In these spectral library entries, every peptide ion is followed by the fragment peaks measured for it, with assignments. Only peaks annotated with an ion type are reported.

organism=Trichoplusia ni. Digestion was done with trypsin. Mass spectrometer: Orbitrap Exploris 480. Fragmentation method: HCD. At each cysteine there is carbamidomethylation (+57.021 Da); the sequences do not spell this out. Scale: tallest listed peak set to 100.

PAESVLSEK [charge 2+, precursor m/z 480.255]
129.102 (47) "y1-H2O"
130.086 (44) "y1-NH3"
141.102 (84) "a2"
147.113 (46) "y1"
169.097 (75) "b2"
187.107 (6) "internal SV"
201.124 (5) "internal LS"
258.145 (16) "y2-H2O"
276.155 (16) "y2"
298.139 (32) "b3"
363.186 (42) "y3"
367.163 (8) "b4-H2O"
385.173 (14) "b4"
387.187 (7) "internal AESV"
466.228 (7) "b5-H2O"
476.272 (28) "y4"
484.241 (10) "b5"
597.320 (7) "b6"
662.372 (39) "y6"
773.398 (6) "y7-H2O"
791.415 (59) "y7"
844.441 (12) "y8-H2O"
862.450 (100) "y8"
Est. probability: 0.99

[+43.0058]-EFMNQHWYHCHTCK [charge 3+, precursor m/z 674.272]
120.081 (65) "imm(F)"
129.102 (14) "y1-H2O"
130.086 (10) "y1-NH3"
133.043 (5) "imm(C(cam))"
145.061 (54) "a1"
147.113 (11) "y1"
159.092 (5) "imm(W)"
173.056 (100) "b1"
243.109 (5) "internal NQ"
246.090 (5) "internal MN"
251.121 (11) "internal FM-CO"
262.086 (7) "internal TC"
279.115 (5) "internal FM"
289.132 (6) "y2-H2O"
296.150 (6) "internal HW-CO"
298.097 (6) "internal HC"
307.143 (32) "y2"
320.124 (24) "b2"
324.146 (8) "internal HW"
380.168 (10) "internal NQH"
408.191 (23) "y3"
421.674 (8) "y6^2"
511.209 (6) "internal MNQH"
527.239 (6) "y4-H2O"
545.250 (16) "y4"
596.242 (7) "y8^2"
616.922 (6) "y13^3"
655.768 (5) "y9-H2O^2"
656.270 (6) "y9-H2O^2 iso1"
664.774 (20) "y9^2"
687.272 (6) "y5-H2O"
705.281 (25) "y5"
719.798 (5) "y10-H2O^2"
720.295 (16) "y10-NH3^2"
776.819 (5) "y11-H2O^2"
777.315 (15) "y11-NH3^2"
785.825 (28) "y11^2"
824.328 (5) "y6-H2O"
842.340 (30) "y6"
851.345 (25) "y12^2"
851.846 (32) "y12^2 iso1"
916.368 (6) "y13-NH3^2"
924.878 (19) "y13^2"
1005.403 (26) "y7"
1191.482 (25) "y8"
1328.540 (9) "y9"
Est. probability: 0.90